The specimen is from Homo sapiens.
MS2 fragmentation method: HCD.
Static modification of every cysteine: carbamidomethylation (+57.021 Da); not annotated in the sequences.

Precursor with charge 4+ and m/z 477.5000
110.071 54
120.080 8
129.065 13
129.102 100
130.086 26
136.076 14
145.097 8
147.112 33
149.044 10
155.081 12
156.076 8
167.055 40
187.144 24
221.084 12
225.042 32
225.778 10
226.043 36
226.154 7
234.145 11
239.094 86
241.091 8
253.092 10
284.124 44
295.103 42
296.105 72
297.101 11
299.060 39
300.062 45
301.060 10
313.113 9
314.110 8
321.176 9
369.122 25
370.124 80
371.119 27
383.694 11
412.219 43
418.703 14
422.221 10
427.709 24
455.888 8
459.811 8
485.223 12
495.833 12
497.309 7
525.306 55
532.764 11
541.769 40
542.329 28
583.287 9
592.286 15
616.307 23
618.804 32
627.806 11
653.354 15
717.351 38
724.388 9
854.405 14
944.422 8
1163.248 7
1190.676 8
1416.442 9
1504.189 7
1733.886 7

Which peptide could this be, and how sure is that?
1. KPGELQATLDHTGHTSSK (high)

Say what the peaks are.
H immonium 110.071, y1-18 129.102, y1-17 130.086, y1 147.112, b2 226.154, y2 234.145, int. PGE 284.124, y3 321.176, b4 412.219, y8-18^2 418.703, y4 422.221, y8^2 427.709, y9^2 485.223, a5 497.309, b5 525.306, y10-18^2 532.764, y10^2 541.769, y11-18^2 583.287, y11^2 592.286, y6 616.307, y12-18^2 618.804, y12^2 627.806, b6 653.354, y7 717.351, b7 724.388, y8 854.405